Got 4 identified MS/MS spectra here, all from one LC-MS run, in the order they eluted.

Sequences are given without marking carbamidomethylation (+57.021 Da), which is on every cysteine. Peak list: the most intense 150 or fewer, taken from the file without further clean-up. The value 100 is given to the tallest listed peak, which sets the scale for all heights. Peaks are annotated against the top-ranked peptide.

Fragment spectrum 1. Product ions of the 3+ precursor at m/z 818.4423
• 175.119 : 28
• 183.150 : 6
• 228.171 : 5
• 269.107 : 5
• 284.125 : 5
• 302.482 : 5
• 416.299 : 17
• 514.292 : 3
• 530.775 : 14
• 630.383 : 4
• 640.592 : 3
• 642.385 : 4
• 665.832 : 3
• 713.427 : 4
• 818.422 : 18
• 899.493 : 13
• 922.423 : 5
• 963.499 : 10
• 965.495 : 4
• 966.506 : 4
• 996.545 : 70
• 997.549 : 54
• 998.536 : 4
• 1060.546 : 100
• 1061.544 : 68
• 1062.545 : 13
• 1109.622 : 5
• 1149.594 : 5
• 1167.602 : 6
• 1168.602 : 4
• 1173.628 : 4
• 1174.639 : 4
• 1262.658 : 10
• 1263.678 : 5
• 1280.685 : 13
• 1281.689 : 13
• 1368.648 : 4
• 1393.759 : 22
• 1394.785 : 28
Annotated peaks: 175.119 is y1; 416.299 is y3; 963.499 is y8; 1060.546 is y9; 530.775 is y9++; 1173.628 is y10; 228.171 is b2; 642.385 is b6; 965.495 is b9; 1167.602 is b11; 1280.685 is b12; 1393.759 is b13; 514.292 is y4-NH3; 713.427 is y6-CH4SO; 899.493 is y8-CH4SO; 996.545 is y9-CH4SO; 1149.594 is b11-H2O; 1262.658 is b12-H2O; 284.125 is internal PGE; 966.506 is b9 isotope; 997.549 is y9-CH4SO isotope; 1061.544 is y9 isotope; 1062.545 is y9 2nd isotope; 1168.602 is b11 isotope; 1174.639 is y10 isotope; 1281.689 is b12 isotope
Top hit: KVTVVDHADTTLLPGEM[+15.9949]VDLKR
Confidence in the match: strong
Alternatives: none close
PTMs: oxidation on M17

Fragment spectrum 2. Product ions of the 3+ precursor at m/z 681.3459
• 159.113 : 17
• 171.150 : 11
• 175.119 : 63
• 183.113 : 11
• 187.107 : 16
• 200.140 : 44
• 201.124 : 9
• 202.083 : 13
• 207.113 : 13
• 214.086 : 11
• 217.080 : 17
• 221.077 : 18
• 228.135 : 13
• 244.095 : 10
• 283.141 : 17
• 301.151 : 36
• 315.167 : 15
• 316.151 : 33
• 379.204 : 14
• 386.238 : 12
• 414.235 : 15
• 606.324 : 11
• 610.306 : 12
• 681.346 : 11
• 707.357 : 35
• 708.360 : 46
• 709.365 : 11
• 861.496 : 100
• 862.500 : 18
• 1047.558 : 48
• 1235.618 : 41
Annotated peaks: 175.119 is y1; 861.496 is y7; 1047.558 is y9; 1235.618 is y11; 187.107 is b2; 301.151 is b3; 414.235 is b4; 283.141 is b3-H2O; 159.113 is a2; 386.238 is a4; 681.346 is precursor+++; 200.140 is internal NI-CO; 202.083 is internal SN; 228.135 is internal NI; 315.167 is internal SNI; 862.500 is y7 isotope
Top hit: VSNIVFM[+15.9949]GMGEPLANYKR
Confidence in the match: strong
Alternatives: none close
PTMs: oxidation on M7

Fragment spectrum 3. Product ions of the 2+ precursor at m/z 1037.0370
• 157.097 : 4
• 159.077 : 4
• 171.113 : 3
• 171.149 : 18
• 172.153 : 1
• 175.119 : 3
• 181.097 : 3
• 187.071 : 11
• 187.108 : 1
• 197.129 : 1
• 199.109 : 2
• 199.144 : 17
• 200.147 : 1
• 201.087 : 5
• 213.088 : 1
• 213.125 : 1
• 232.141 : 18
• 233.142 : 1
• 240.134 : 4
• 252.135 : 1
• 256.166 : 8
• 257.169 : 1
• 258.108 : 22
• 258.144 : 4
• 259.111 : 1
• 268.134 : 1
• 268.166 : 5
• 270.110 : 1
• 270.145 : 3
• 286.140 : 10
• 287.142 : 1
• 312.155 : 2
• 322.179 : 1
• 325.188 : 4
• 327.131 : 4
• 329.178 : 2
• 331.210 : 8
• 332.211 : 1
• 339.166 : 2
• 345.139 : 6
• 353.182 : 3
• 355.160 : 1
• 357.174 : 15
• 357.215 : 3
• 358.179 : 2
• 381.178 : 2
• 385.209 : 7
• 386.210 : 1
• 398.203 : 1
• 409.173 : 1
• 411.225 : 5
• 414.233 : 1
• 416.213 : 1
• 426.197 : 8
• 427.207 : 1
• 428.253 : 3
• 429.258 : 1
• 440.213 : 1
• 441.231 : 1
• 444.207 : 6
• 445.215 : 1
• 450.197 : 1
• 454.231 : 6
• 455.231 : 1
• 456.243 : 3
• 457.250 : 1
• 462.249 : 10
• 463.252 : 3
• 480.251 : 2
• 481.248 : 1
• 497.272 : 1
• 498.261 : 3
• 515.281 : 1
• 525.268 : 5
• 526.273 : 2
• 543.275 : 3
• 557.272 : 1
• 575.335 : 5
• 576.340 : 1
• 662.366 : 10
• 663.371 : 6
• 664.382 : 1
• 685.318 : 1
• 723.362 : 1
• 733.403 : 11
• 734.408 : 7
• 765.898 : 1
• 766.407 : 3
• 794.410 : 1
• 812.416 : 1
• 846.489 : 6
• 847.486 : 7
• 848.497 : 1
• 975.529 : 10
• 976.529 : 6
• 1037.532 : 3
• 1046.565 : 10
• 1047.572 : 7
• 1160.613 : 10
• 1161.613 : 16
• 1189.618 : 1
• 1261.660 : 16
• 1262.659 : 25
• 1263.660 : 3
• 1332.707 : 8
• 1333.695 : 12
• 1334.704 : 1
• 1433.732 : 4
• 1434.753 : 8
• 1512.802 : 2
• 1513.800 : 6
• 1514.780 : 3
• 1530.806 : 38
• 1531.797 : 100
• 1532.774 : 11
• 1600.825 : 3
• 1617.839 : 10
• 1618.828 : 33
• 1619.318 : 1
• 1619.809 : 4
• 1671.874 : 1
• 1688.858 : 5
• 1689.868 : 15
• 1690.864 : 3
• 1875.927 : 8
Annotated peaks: 175.119 is y1; 232.141 is y2; 331.210 is y3; 462.249 is y4; 575.335 is y5; 662.366 is y6; 733.403 is y7; 846.489 is y8; 975.529 is y9; 1046.565 is y10; 1160.613 is y11; 1261.660 is y12; 1332.707 is y13; 1433.732 is y14; 1530.806 is y15; 765.898 is y15++; 1617.839 is y16; 1688.858 is y17; 199.144 is b2; 256.166 is b3; 385.209 is b4; 456.243 is b5; 543.275 is b6; 812.416 is b9; 525.268 is b6-H2O; 723.362 is b8-H2O; 794.410 is b9-H2O; 171.149 is a2; 357.215 is a4; 428.253 is a5; 515.281 is a6; 252.135 is internal PTA-H2O; 258.108 is internal GEA; 270.145 is internal PTA; 286.140 is internal VGE; 345.139 is internal GEAS; 357.174 is internal VGEA; 172.153 is a2 isotope; 200.147 is b2 isotope; 233.142 is y2 isotope; 257.169 is b3 isotope; 259.111 is internal GEA isotope; 287.142 is internal VGE isotope; 332.211 is y3 isotope; 358.179 is internal VGEA isotope; 386.210 is b4 isotope; 429.258 is a5 isotope; 457.250 is b5 isotope; 463.252 is y4 isotope; 526.273 is b6-H2O isotope; 576.340 is y5 isotope; 663.371 is y6 isotope; 734.408 is y7 isotope; 976.529 is y9 isotope; 1047.572 is y10 isotope
Top hit: VVGEASPTATNAELASLMVGR
Confidence in the match: very strong
Alternatives: none close
PTMs: none

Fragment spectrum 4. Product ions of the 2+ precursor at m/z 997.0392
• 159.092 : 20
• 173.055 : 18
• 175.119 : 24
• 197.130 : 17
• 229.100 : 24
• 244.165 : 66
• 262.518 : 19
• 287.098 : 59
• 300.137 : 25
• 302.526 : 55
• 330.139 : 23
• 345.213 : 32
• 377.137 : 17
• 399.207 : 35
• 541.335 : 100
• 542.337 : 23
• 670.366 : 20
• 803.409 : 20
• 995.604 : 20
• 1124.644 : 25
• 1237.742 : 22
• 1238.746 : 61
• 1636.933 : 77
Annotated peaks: 244.165 is y2; 345.213 is y3; 541.335 is y5; 670.366 is y6; 1124.644 is y10; 1237.742 is y11; 173.055 is b2; 287.098 is b3; 197.130 is internal PV; 229.100 is internal PM; 300.137 is internal APM; 399.207 is internal PMAV; 542.337 is y5 isotope
Top hit: GDNAPMAVIELVLEPVTPK
Confidence in the match: strong
Alternatives: none close
PTMs: none

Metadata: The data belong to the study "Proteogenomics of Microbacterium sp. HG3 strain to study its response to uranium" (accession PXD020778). Sample: Microbacterium sp. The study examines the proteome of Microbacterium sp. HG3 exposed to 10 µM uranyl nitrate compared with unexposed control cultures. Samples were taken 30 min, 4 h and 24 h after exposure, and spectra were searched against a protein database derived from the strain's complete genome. Sample details: strain: HG3. The proteins were cleaved with trypsin. Run on Q Exactive HF.